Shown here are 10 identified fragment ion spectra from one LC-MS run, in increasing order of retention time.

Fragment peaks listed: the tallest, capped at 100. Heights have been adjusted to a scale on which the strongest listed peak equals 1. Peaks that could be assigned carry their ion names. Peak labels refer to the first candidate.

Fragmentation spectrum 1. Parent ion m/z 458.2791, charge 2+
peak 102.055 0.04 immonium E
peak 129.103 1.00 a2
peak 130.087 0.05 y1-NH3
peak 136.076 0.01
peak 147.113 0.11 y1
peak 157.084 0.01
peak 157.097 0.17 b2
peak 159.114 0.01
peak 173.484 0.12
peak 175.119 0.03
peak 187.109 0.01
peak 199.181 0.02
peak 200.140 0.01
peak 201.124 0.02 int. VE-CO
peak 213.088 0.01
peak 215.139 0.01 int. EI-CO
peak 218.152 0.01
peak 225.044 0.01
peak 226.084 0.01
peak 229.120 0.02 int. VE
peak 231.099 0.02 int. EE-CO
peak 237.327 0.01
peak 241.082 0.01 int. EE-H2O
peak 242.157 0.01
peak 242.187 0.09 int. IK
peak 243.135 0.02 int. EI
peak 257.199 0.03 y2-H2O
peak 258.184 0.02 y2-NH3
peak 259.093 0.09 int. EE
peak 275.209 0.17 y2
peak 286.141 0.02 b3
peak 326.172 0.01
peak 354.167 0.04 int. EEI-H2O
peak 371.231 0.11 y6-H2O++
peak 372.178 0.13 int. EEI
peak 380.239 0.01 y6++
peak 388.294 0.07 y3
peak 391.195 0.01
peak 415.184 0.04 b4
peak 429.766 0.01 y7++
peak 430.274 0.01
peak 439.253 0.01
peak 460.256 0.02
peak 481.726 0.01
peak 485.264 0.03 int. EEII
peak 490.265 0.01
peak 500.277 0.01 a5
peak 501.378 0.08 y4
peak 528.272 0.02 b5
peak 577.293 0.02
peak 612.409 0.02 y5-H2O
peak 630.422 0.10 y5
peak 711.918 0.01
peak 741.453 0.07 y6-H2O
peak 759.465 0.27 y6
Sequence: GVEEIIKK
P(correct): 99%
Could also be: nothing close

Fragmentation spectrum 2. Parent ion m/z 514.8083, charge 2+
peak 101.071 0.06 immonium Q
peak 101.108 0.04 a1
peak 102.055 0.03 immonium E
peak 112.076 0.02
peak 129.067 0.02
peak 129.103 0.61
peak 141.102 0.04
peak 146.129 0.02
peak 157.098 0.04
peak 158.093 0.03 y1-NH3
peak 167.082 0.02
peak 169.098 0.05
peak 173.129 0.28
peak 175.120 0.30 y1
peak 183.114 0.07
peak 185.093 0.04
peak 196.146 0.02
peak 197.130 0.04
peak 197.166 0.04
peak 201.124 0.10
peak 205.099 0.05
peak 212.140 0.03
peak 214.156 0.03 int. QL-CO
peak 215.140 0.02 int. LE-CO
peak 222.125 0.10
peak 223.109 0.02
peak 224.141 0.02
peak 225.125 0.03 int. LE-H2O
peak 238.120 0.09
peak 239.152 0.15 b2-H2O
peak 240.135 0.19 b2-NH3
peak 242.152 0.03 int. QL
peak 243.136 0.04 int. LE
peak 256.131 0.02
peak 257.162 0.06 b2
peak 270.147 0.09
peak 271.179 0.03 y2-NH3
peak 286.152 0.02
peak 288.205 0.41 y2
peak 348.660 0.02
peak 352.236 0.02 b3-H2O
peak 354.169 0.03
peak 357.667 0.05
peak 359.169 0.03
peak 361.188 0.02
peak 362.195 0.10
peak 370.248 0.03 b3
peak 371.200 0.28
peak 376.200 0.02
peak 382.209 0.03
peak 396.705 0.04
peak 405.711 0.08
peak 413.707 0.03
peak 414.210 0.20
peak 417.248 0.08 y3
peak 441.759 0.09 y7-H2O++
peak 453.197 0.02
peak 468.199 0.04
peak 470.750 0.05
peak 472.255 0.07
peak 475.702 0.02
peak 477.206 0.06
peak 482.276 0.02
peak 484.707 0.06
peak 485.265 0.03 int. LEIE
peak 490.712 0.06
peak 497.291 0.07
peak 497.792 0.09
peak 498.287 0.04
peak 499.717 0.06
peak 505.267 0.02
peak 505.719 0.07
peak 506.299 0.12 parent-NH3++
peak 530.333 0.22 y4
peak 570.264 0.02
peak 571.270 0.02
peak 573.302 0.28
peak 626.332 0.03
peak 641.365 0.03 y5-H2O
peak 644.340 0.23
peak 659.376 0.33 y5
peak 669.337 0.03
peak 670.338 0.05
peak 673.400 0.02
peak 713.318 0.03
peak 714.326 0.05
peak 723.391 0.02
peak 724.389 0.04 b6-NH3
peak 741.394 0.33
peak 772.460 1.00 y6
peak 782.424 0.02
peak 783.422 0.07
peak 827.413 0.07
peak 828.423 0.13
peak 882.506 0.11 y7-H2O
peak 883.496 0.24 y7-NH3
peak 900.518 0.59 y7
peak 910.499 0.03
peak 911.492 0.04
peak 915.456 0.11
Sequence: KQLEIEIR
P(correct): 99%
Could also be: nothing close

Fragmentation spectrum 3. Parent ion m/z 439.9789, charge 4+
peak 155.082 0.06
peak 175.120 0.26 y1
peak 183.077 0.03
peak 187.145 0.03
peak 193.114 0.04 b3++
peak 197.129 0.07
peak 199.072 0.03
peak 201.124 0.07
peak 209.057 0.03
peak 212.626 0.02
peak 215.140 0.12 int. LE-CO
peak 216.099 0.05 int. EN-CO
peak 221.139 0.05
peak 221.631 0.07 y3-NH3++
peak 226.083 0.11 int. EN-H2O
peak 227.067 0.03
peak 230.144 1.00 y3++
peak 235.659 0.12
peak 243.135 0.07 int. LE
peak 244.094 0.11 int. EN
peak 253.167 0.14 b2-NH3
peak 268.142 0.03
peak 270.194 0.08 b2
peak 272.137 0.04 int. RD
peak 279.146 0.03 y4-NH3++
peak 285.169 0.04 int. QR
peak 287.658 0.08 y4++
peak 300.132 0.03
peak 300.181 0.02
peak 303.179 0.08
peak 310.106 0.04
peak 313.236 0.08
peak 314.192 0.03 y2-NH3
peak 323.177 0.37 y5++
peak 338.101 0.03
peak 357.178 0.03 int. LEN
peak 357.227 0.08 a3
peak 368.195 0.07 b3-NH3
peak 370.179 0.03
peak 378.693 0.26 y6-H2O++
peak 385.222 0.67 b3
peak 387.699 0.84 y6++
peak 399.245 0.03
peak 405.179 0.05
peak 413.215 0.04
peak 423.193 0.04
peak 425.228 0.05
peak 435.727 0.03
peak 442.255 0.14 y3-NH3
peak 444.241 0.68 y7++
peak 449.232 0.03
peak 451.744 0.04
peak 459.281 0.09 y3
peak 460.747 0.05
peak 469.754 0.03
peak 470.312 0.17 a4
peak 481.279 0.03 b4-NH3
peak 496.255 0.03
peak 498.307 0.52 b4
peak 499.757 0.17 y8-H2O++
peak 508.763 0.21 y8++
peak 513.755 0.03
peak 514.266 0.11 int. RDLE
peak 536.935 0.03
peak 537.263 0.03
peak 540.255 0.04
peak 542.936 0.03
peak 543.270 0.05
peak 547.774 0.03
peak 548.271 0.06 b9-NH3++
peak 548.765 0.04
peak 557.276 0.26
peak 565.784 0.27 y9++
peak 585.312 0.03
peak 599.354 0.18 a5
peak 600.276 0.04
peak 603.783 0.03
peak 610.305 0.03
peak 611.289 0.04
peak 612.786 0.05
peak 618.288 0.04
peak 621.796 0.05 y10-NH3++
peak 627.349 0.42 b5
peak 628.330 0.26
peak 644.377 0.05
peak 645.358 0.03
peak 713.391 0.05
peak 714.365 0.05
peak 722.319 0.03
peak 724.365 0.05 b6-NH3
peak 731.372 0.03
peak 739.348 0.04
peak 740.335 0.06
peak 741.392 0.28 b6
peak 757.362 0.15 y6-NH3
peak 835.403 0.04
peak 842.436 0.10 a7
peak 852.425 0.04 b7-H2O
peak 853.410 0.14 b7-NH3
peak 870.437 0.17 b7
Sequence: IRDLENELEADQRR
P(correct): 99%
Could also be: nothing close

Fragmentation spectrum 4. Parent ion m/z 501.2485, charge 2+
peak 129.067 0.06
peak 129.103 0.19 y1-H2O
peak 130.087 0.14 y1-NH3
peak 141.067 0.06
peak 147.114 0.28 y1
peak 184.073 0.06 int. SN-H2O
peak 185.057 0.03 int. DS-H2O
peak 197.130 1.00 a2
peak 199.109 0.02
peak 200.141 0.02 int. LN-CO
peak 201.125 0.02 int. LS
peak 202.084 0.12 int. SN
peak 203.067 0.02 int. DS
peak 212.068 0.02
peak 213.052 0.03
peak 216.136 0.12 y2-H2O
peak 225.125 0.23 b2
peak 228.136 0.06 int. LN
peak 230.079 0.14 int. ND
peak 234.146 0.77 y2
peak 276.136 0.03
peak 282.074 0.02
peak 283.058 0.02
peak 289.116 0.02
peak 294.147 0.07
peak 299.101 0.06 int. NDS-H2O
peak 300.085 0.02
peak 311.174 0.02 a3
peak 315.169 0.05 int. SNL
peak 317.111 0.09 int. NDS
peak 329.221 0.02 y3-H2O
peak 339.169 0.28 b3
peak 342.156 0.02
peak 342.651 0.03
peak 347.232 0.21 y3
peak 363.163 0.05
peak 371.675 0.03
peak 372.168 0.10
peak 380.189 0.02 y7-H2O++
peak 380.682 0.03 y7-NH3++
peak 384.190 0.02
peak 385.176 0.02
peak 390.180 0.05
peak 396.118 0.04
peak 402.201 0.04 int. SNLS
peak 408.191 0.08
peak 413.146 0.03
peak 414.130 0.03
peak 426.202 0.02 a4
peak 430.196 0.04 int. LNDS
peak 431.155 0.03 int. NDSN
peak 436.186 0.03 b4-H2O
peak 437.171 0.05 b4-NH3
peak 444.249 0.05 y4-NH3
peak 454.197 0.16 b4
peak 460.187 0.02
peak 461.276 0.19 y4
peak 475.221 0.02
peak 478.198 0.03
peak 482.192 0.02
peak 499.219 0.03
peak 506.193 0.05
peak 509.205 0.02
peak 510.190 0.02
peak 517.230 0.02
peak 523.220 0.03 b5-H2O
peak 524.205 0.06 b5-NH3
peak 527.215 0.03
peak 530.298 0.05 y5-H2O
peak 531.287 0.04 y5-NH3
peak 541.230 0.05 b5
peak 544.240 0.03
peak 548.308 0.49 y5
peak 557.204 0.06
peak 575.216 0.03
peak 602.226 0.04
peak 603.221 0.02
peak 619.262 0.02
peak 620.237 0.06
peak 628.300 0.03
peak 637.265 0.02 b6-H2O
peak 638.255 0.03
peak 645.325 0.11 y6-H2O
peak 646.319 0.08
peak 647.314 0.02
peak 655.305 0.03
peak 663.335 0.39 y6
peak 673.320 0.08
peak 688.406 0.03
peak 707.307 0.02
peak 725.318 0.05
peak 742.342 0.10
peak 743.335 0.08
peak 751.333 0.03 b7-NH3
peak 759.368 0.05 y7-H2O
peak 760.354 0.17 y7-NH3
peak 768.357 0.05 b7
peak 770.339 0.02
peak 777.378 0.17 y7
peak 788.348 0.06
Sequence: [-17.0265]-QLNDSNLSK
P(correct): 99%
Could also be: nothing close

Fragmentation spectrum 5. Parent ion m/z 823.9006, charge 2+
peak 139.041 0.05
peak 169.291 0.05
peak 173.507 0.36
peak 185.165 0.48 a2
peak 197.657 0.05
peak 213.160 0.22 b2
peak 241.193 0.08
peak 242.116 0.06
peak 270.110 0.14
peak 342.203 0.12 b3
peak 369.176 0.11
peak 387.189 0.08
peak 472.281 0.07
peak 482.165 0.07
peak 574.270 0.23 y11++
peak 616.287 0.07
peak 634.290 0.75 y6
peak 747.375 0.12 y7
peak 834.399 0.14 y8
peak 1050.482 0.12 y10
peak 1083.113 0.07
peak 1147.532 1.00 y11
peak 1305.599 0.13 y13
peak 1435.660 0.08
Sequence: VIEGTPSESLPAAC[+58.0055]SK
P(correct): 90%
Could also be: nothing close

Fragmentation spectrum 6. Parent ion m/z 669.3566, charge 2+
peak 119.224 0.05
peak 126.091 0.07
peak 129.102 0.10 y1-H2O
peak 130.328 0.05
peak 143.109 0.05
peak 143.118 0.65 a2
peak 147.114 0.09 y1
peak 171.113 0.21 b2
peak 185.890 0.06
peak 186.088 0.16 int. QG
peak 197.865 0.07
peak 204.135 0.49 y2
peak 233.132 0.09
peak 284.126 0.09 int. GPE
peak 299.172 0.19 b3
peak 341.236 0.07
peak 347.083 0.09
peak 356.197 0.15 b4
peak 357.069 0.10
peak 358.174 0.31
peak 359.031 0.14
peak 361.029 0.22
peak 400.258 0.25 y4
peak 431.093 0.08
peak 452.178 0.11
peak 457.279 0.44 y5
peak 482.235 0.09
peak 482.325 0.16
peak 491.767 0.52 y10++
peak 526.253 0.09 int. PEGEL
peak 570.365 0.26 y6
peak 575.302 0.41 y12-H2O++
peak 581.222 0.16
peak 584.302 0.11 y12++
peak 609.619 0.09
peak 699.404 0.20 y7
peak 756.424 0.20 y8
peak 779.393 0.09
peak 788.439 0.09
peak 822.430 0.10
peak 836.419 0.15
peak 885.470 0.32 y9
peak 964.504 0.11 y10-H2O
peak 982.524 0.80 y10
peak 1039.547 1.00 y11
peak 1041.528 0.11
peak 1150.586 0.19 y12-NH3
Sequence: GIQGPEGELGPVGK
P(correct): 99%
Could also be: nothing close

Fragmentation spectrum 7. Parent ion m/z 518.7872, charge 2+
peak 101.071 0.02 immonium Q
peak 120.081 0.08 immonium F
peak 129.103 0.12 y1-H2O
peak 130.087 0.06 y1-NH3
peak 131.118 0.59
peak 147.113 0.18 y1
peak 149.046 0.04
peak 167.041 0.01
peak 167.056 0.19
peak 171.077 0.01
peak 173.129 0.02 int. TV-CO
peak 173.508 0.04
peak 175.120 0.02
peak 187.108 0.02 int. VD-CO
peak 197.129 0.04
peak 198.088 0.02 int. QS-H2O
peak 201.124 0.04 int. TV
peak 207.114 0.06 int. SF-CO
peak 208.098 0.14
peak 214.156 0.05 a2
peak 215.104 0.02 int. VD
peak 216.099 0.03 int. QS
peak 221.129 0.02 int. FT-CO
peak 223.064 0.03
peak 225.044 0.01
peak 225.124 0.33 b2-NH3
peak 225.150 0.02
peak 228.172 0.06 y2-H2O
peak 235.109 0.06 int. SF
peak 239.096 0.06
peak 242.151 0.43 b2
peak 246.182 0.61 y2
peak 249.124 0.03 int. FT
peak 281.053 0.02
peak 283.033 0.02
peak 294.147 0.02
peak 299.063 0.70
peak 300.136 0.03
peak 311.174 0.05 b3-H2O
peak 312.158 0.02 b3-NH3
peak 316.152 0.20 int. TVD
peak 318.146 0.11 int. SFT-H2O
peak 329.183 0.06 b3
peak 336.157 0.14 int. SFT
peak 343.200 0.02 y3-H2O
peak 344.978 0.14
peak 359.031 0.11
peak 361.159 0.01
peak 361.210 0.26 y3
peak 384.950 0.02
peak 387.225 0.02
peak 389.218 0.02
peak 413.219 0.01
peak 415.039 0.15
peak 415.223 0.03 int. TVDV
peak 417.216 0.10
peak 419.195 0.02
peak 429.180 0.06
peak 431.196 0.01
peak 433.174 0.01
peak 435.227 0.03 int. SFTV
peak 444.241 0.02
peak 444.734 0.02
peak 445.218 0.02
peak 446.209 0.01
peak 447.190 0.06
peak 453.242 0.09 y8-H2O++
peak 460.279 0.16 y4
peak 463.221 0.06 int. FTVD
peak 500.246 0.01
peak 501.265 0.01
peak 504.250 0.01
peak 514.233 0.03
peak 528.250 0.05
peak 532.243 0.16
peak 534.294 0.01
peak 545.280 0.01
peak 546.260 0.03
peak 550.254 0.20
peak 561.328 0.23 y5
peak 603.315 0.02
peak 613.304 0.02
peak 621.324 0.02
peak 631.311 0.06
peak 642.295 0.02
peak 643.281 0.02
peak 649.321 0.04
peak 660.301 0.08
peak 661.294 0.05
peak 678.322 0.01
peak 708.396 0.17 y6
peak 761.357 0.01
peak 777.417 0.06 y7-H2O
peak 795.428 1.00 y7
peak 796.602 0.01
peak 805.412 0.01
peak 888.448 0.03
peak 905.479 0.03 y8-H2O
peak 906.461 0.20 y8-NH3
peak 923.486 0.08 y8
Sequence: LQSFTVDVK
P(correct): 99%
Could also be: nothing close

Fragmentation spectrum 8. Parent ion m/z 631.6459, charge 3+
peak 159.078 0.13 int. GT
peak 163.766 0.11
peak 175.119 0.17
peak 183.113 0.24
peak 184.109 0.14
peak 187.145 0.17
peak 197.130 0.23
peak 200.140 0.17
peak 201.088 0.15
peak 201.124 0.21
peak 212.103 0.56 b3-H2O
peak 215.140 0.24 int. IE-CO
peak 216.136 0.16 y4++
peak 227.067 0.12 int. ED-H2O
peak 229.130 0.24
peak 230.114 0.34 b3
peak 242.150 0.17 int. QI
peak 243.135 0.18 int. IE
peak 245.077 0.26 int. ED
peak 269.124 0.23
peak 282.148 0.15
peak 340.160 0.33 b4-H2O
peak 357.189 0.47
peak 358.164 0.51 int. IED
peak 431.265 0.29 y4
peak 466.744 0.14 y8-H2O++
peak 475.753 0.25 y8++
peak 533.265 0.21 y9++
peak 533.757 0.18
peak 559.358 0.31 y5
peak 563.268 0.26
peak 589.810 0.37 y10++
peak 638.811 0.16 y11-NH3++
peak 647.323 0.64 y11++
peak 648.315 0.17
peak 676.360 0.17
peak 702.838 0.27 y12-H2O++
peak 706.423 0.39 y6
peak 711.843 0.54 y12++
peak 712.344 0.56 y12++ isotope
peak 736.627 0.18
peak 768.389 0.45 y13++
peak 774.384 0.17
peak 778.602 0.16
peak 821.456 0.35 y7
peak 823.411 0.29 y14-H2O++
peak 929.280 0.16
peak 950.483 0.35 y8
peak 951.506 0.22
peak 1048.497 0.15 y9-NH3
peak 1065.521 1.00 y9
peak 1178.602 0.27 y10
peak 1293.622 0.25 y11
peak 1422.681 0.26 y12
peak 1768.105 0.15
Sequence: AGTQIEDIDEDFKNGLK
P(correct): 99%
Could also be: nothing close

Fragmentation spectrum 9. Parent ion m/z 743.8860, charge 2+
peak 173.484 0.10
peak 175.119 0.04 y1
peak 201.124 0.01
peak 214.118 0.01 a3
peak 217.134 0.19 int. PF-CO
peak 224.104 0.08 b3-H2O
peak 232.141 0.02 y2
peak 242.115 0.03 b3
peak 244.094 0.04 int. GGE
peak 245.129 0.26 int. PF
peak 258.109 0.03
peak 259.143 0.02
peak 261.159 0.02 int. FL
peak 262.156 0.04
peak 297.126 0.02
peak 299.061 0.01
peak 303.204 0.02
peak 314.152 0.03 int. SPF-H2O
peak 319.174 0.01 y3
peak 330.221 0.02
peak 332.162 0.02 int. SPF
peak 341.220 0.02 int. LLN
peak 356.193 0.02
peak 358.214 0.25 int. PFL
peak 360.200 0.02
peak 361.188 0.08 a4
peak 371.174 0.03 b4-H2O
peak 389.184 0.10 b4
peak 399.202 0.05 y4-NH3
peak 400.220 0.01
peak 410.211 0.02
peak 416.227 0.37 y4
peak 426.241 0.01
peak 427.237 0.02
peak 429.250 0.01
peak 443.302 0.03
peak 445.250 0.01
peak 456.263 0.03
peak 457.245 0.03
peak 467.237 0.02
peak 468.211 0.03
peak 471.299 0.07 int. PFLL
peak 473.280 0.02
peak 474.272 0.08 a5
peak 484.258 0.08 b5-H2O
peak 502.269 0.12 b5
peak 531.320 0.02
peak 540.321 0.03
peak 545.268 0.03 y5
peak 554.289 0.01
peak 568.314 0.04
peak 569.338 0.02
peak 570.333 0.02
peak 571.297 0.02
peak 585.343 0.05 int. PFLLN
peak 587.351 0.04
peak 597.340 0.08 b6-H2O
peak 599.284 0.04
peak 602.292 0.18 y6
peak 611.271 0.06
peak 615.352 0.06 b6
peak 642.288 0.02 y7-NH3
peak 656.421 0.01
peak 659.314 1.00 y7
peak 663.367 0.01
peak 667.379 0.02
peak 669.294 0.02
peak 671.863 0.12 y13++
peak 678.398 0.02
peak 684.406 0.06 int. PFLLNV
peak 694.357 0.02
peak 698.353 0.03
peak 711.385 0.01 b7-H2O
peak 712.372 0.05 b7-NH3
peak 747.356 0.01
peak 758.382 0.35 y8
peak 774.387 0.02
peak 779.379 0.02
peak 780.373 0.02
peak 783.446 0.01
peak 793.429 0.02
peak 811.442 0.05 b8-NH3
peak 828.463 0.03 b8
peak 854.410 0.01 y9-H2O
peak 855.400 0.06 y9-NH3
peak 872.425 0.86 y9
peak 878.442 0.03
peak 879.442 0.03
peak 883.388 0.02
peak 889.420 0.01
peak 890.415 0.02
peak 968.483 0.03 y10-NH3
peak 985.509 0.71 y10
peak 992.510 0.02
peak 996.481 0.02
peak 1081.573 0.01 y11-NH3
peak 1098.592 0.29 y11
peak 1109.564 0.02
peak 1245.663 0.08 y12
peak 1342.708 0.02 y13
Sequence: GSPFLLNVGGEPSGR
P(correct): 99%
Could also be: nothing close

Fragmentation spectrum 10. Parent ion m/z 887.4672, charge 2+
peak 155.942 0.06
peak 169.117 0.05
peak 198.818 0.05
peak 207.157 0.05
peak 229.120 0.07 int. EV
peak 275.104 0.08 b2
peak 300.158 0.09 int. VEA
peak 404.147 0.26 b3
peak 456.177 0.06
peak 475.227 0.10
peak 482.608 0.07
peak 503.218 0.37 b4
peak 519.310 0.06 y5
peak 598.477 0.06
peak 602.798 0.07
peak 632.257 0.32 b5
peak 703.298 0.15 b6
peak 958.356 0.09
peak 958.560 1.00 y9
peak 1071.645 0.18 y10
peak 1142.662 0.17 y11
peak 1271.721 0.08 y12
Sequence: [-17.0265]-QYEVEAIPTQITTGLK
P(correct): 90%
Could also be: nothing close

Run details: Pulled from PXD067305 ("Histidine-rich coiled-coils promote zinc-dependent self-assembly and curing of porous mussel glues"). The sample material stems from Mytilus edulis. Gel bands reduced with DTT, alkylated with iodoacetic acid, trypsin digested; nano-LC on Acclaim PepMap C18, 3 h 2-35% acetonitrile gradient; Orbitrap Fusion, MS1 120,000 resolution, HCD MS2 at top speed. Cleaved with trypsin. The data come from Orbitrap Fusion.